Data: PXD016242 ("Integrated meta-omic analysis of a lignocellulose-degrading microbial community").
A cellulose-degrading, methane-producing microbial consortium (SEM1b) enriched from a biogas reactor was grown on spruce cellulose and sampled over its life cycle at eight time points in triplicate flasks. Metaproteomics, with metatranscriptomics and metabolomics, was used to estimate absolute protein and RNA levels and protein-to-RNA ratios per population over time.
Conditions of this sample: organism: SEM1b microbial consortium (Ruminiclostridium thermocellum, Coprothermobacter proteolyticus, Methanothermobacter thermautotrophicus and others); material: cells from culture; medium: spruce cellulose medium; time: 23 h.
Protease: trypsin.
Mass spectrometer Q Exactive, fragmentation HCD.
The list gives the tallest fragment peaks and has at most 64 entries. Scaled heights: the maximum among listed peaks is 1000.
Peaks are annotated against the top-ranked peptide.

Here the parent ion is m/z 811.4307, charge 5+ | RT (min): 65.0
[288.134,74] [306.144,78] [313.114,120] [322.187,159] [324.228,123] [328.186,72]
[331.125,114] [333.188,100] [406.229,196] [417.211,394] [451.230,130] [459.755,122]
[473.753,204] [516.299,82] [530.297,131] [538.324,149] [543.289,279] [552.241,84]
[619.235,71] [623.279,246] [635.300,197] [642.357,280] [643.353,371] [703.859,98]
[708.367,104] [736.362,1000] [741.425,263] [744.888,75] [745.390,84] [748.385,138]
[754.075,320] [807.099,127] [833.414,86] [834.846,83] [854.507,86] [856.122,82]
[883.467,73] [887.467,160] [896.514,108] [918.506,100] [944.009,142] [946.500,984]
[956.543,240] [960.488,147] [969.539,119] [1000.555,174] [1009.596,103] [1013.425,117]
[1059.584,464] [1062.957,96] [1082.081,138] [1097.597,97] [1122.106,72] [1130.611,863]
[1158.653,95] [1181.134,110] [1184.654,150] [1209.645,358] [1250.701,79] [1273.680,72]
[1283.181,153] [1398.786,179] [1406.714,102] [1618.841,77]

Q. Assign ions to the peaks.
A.
y4 406.229
y5 +H 543.289
y6 +V 642.357
y7 +V 741.425
y8 +I 854.507
y9 +D 969.539
y11 +GA 1097.597
y16²⁺ 887.467
y17²⁺ +I 944.009
y18²⁺ +L 1000.555
y19²⁺ +Y 1082.081
y20²⁺ +P 1130.611
y20³⁺ 754.075
y21²⁺ +T 1181.134
y22²⁺ +G 1209.645
y23²⁺ +F 1283.181
b3 +IAH 322.187
b4 +E 451.230
b6 +N[+0.9840]G 623.279
b7 +I 736.362
b8 +P 833.414
b8²⁺ 417.211
b9 +L 946.500
b9²⁺ 473.753
b10 +I 1059.584
b10²⁺ 530.297
b11 +V 1158.653
b12 +D 1273.680
b14²⁺ +NT 744.888
y20-NH3²⁺ 1122.106
a7 708.367
a9 918.506
int TFG-H2O 288.134
int TFG 306.144
int DNT-H2O 313.114
int IPL 324.228
int IVD 328.186
int DNT 331.125
int PLIVD 538.324
b14²⁺ isotope 745.390

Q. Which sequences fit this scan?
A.
  IAHEN[+0.9840]GIPLIVDNTFGTPYLIRPFEFGADIVVHSATK - 95%

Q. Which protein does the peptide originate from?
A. O-acetylhomoserine/O-acetylserine sulfhydrylase (Cthe_1842, A3DGI4, Acetivibrio thermocellus), residues 173 to 209.

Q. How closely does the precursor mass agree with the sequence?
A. The m/z calculates to 811.4282, so the error is +3.0 ppm.